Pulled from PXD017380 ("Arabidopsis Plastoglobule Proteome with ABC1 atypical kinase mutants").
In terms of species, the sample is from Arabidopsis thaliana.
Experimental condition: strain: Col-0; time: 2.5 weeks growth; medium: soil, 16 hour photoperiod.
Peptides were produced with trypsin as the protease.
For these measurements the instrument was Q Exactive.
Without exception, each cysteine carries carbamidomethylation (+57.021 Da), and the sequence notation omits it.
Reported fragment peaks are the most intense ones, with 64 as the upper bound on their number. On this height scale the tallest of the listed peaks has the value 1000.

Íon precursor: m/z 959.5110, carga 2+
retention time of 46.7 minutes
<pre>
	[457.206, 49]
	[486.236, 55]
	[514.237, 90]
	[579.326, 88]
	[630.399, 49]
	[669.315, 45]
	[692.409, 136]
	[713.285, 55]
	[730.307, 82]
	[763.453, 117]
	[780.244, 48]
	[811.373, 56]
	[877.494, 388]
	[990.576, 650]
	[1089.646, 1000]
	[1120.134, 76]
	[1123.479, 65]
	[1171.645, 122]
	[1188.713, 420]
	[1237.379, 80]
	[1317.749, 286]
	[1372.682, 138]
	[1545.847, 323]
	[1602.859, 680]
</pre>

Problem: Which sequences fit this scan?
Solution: DTVGGGNEVVLNALAGYLR
ID confidence: 99%
Lower-ranked matches: none close

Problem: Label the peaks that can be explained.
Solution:
579.326  y5
692.409  y6
713.285  b8-NH3
730.307  b8
763.453  y7
811.373  b9-H2O
877.494  y8
990.576  y9
1089.646  y10
1188.713  y11
1317.749  y12
1545.847  y15
1602.859  y16

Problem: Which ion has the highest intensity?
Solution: What appears at m/z 1089.646 is y10, namely the last 10 residues (VLNALAGYLR), charge 1+.

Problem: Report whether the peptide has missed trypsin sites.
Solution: No.